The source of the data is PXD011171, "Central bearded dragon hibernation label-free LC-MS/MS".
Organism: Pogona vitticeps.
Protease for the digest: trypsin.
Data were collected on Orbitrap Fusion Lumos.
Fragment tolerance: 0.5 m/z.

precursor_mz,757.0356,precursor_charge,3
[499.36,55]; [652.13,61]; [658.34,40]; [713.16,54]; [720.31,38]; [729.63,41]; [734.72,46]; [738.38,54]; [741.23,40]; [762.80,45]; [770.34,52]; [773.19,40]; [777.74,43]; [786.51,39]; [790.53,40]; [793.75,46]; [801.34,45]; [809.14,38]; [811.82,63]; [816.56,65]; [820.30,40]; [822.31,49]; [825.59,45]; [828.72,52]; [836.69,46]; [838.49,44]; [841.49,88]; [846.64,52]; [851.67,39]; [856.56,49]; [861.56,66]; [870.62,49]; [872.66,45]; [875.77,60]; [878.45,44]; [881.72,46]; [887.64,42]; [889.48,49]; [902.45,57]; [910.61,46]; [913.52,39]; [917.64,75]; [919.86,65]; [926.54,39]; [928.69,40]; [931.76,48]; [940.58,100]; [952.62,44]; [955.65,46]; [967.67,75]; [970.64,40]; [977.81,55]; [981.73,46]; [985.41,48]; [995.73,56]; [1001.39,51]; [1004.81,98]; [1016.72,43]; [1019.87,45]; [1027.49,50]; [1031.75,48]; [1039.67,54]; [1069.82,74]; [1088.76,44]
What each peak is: 770.34 y(6), 841.49 y(7) +A, 940.58 y(8) +V, 1039.67 y(9) +V, 1004.81 y(17)(2+), 881.72 b(15)(2+)
Leading candidate: TC[Carbamidomethyl]QEQRLQGEVVAFDYPTK
P(correct): 90%
Formula: C98H153N27O33S
Calculated mass: 2268.0845 Da
Intensity explained: 13%
Bonds covered: 6 of 18
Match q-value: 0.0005
Protein match: Protein LSM12 (LSM12, A0A6J0TMC6)
Protein positions: 18-36
Observed mass: 2268.085 Da
Order not shown by the fragments: T1-C2, Q3-E10, F14-D15, Y16-K19